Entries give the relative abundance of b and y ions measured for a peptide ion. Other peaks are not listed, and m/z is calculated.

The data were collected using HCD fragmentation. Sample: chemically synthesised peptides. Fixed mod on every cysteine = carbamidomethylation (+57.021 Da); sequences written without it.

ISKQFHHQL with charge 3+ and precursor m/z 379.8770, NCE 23
1. peak(132.102, 4) "y1+"
2. peak(201.123, 3) "b2+"
3. peak(260.160, 4) "y2+"
4. peak(397.219, 6) "y3+"
5. peak(439.735, 6) "b7++"
6. peak(469.254, 11) "y7++"
7. peak(503.764, 17) "b8++"
8. peak(512.770, 100) "y8++"
9. peak(534.278, 3) "y4+"
10. peak(681.347, 6) "y5+"
11. peak(741.404, 3) "b6+"
12. peak(809.405, 7) "y6+"

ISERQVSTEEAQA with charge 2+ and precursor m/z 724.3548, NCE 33
1. peak(201.123, 7) "b2+"
2. peak(218.114, 48) "y2+"
3. peak(289.151, 14) "y3+"
4. peak(330.166, 1) "b3+"
5. peak(357.201, 3) "b6++"
6. peak(400.717, 4) "b7++"
7. peak(418.193, 3) "y4+"
8. peak(451.241, 5) "b8++"
9. peak(486.267, 12) "b4+"
10. peak(515.762, 24) "b9++"
11. peak(580.283, 36) "b10++"
12. peak(614.326, 16) "b5+"
13. peak(615.802, 8) "b11++"
14. peak(679.831, 2) "b12++"
15. peak(713.394, 69) "b6+"
16. peak(800.426, 36) "b7+"
17. peak(901.474, 32) "b8+"
18. peak(1030.516, 76) "b9+"
19. peak(1118.544, 2) "y10+"
20. peak(1159.559, 100) "b10+"
21. peak(1230.596, 73) "b11+"
22. peak(1247.586, 1) "y11+"
23. peak(1334.618, 2) "y12+"

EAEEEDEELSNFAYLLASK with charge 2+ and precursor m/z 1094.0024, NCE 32
1. peak(147.113, 17) "y1+"
2. peak(201.087, 38) "b2+"
3. peak(234.145, 51) "y2+"
4. peak(305.182, 94) "y3+"
5. peak(330.130, 37) "b3+"
6. peak(418.266, 71) "y4+"
7. peak(459.172, 30) "b4+"
8. peak(531.350, 69) "y5+"
9. peak(588.215, 11) "b5+"
10. peak(694.413, 49) "y6+"
11. peak(703.242, 23) "b6+"
12. peak(765.451, 36) "y7+"
13. peak(832.284, 14) "b7+"
14. peak(912.519, 19) "y8+"
15. peak(961.327, 17) "b8+"
16. peak(1026.562, 39) "y9+"
17. peak(1113.594, 100) "y10+"
18. peak(1226.678, 55) "y11+"
19. peak(1355.721, 31) "y12+"
20. peak(1484.763, 24) "y13+"
21. peak(1599.790, 28) "y14+"
22. peak(1728.833, 9) "y15+"

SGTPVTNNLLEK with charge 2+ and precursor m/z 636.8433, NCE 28
1. peak(145.061, 2) "b2+"
2. peak(147.113, 12) "y1+"
3. peak(246.108, 11) "b3+"
4. peak(276.155, 4) "y2+"
5. peak(343.161, 1) "b4+"
6. peak(389.239, 3) "y3+"
7. peak(442.230, 1) "b5+"
8. peak(514.293, 100) "y9++"
9. peak(564.817, 12) "y10++"
10. peak(616.366, 1) "y5+"
11. peak(730.409, 5) "y6+"
12. peak(831.457, 21) "y7+"
13. peak(930.525, 7) "y8+"
14. peak(1027.578, 22) "y9+"

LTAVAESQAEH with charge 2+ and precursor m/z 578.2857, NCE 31
1. peak(156.077, 19) "y1+"
2. peak(215.139, 33) "b2+"
3. peak(285.119, 10) "y2+"
4. peak(286.176, 17) "b3+"
5. peak(350.648, 1) "y6++"
6. peak(356.156, 16) "y3+"
7. peak(385.245, 10) "b4+"
8. peak(386.167, 2) "y7++"
9. peak(435.701, 5) "y8++"
10. peak(456.282, 3) "b5+"
11. peak(471.220, 1) "y9++"
12. peak(484.215, 6) "y4+"
13. peak(521.744, 2) "y10++"
14. peak(571.247, 31) "y5+"
15. peak(585.324, 1) "b6+"
16. peak(700.290, 34) "y6+"
17. peak(771.327, 100) "y7+"
18. peak(870.395, 33) "y8+"
19. peak(941.432, 48) "y9+"
20. peak(1042.480, 9) "y10+"

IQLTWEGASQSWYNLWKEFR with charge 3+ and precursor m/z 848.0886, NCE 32
1. peak(175.119, 15) "y1+"
2. peak(226.119, 2) "y3++"
3. peak(242.150, 100) "b2+"
4. peak(322.187, 17) "y2+"
5. peak(355.234, 17) "b3+"
6. peak(383.206, 3) "y5++"
7. peak(451.230, 12) "y3+"
8. peak(456.282, 4) "b4+"
9. peak(579.325, 23) "y4+"
10. peak(671.341, 3) "y9++"
11. peak(714.857, 7) "y10++"
12. peak(765.404, 21) "y5+"
13. peak(822.402, 14) "y12++"
14. peak(857.920, 4) "y13++"
15. peak(878.488, 4) "y6+"
16. peak(886.431, 38) "y14++"
17. peak(950.952, 32) "y15++"
18. peak(992.531, 20) "y7+"
19. peak(1043.992, 31) "y16++"
20. peak(1094.516, 35) "y17++"
21. peak(1151.058, 32) "y18++"
22. peak(1155.595, 22) "y8+"
23. peak(1341.674, 12) "y9+"
24. peak(1428.706, 13) "y10+"

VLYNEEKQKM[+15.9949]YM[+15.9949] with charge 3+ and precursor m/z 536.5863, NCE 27
1. peak(166.053, 3) "y1+"
2. peak(213.160, 14) "b2+"
3. peak(329.117, 3) "y2+"
4. peak(366.656, 1) "y5++"
5. peak(376.223, 1) "b3+"
6. peak(430.704, 1) "y6++"
7. peak(476.152, 1) "y3+"
8. peak(495.225, 2) "y7++"
9. peak(559.746, 3) "y8++"
10. peak(604.247, 2) "y4+"
11. peak(616.768, 13) "y9++"
12. peak(619.309, 1) "b5+"
13. peak(640.321, 1) "b10++"
14. peak(698.300, 100) "y10++"
15. peak(721.853, 1) "b11++"
16. peak(732.305, 2) "y5+"
17. peak(754.842, 34) "y11++"
18. peak(860.400, 1) "y6+"
19. peak(989.443, 1) "y7+"
20. peak(1118.486, 1) "y8+"
21. peak(1232.529, 1) "y9+"

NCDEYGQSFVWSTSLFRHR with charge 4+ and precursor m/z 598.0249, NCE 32
1. peak(175.119, 9) "y1+"
2. peak(275.081, 6) "b2+"
3. peak(312.178, 2) "y2+"
4. peak(390.108, 3) "b3+"
5. peak(397.212, 2) "y9+++"
6. peak(408.235, 3) "y6++"
7. peak(430.235, 2) "y10+++"
8. peak(458.759, 6) "y7++"
9. peak(502.275, 29) "y8++"
10. peak(508.269, 1) "y12+++"
11. peak(519.150, 12) "b4+"
12. peak(595.315, 100) "y9++"
13. peak(644.849, 58) "y10++"
14. peak(682.214, 7) "b5+"
15. peak(718.383, 20) "y11++"
16. peak(739.235, 4) "b6+"
17. peak(761.899, 34) "y12++"
18. peak(815.464, 5) "y6+"
19. peak(825.929, 2) "y13++"
20. peak(854.439, 2) "y14++"
21. peak(867.294, 2) "b7+"
22. peak(954.326, 3) "b8+"
23. peak(1101.394, 2) "b9+"

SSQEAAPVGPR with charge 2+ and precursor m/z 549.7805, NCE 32
1. peak(175.071, 14) "b2+"
2. peak(175.119, 12) "y1+"
3. peak(263.161, 11) "y5++"
4. peak(272.172, 3) "y2+"
5. peak(303.130, 6) "b3+"
6. peak(329.193, 16) "y3+"
7. peak(432.173, 13) "b4+"
8. peak(462.749, 5) "y9++"
9. peak(503.210, 5) "b5+"
10. peak(506.265, 4) "y10++"
11. peak(525.314, 100) "y5+"
12. peak(596.352, 59) "y6+"
13. peak(667.389, 73) "y7+"
14. peak(796.431, 62) "y8+"
15. peak(924.490, 8) "y9+"